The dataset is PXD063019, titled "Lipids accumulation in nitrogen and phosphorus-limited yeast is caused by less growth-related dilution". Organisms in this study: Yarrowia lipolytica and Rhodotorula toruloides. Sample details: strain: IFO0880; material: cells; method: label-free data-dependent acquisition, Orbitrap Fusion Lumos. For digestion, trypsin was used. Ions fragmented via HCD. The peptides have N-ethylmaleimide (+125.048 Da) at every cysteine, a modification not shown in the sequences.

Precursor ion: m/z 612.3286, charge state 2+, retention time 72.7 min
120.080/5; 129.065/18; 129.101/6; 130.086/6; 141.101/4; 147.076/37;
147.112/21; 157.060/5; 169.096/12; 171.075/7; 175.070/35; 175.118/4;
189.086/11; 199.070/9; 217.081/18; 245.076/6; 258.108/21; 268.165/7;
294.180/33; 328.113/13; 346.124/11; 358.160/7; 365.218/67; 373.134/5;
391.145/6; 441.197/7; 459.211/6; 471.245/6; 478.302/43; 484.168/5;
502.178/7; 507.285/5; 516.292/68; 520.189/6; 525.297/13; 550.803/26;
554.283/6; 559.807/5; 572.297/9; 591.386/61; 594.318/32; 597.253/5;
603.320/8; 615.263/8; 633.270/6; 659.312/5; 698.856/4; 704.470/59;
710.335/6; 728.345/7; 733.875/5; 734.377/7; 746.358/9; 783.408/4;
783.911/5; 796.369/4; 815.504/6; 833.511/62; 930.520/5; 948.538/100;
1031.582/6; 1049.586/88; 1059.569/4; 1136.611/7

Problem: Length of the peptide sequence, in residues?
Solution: 11 residues long.

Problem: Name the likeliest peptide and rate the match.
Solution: SSTDELLIAFK
Estimated confidence: near certain

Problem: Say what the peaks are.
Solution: 120.080 (Imm-F), 129.101 (y1-H2O), 130.086 (y1-NH3), 147.076 (a2), 147.112 (y1), 157.060 (b2-H2O), 171.075 (int. ST-H2O), 175.070 (b2), 189.086 (int. ST), 199.070 (int. TD-H2O), 217.081 (int. TD), 245.076 (int. DE), 258.108 (b3-H2O), 294.180 (y2), 328.113 (int. TDE-H2O), 346.124 (int. TDE), 358.160 (int. DEL), 365.218 (y3), 373.134 (b4-H2O), 391.145 (b4), 459.211 (int. TDEL), 471.245 (int. DELL), 478.302 (y4), 502.178 (b5-H2O), 516.292 (y9-H2O^2), 520.189 (b5), 525.297 (y9^2), 559.807 (y10-H2O^2), 591.386 (y5), 603.320 (precursor-H2O^2), 615.263 (b6-H2O), 633.270 (b6), 704.470 (y6), 728.345 (b7-H2O), 746.358 (b7), 815.504 (y7-H2O), 833.511 (y7), 930.520 (y8-H2O), 948.538 (y8), 1031.582 (y9-H2O), 1049.586 (y9), 1136.611 (y10)